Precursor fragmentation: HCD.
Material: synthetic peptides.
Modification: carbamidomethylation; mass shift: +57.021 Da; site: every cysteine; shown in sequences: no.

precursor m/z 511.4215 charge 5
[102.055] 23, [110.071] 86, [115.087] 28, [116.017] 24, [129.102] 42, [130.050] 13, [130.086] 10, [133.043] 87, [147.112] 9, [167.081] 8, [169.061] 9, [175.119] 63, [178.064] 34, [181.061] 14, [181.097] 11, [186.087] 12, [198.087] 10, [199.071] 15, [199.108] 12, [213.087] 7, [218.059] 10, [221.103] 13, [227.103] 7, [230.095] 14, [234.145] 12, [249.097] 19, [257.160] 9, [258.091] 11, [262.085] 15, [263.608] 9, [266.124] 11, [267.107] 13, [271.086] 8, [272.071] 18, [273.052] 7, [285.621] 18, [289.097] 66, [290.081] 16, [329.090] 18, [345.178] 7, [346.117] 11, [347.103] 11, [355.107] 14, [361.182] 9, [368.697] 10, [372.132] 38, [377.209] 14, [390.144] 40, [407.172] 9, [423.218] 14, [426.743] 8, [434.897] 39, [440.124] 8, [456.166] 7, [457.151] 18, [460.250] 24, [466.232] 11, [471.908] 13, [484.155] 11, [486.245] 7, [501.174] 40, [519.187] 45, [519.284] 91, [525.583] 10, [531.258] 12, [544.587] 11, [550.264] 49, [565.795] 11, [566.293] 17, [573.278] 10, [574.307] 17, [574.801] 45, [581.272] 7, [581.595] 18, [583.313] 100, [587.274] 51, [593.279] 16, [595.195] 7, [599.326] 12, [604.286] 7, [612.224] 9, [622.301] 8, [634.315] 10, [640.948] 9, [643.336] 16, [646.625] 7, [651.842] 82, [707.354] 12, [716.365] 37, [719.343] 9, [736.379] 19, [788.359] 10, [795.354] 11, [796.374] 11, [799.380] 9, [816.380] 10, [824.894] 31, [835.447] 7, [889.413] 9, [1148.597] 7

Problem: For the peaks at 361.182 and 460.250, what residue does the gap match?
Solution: Between the peaks lies a gap of 99.068, matching valine (V), for which the residue mass is 99.068.

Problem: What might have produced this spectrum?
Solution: CQTEPCEGCEHQGQVHRVGER
P(correct): 99%

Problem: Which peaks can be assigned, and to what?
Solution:
Imm-E 102.055
Imm-H 110.071
a1 133.043
y1 175.119
y3(2+) 181.097
internal QG 186.087
internal EP-CO 199.108
internal GC 218.059
internal EP 227.103
internal PC-CO 230.095
internal EH-H2O 249.097
internal PC 258.091
internal CE-CO 262.085
internal HQ 266.124
internal EH 267.107
b2-H2O 271.086
b2-NH3 272.071
b2 289.097
internal CE 290.081
internal CEG-H2O 329.090
internal CEG 347.103
y3 361.182
y6-NH3(2+) 368.697
b3-H2O 372.132
y6(2+) 377.209
b3 390.144
y7(2+) 426.743
y11(3+) 434.897
y4 460.250
b4-H2O 501.174
b4 519.187
y9(2+) 519.284
y13(3+) 531.258
y14(3+) 550.264
y10-H2O(2+) 574.307
y10-NH3(2+) 574.801
y10(2+) 583.313
y15(3+) 593.279
y5-NH3 599.326
y11-NH3(2+) 643.336
y16(3+) 646.625
y11(2+) 651.842
y12-H2O(2+) 707.354
y12(2+) 716.365
y6-NH3 736.379
y13(2+) 796.374
y14-NH3(2+) 816.380
y14(2+) 824.894
y7-NH3 835.447
y15(2+) 889.413
y10-NH3 1148.597

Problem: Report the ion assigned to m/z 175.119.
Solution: The ion observed at m/z 175.119 is y1. It represents the last residue (R), charge 1+.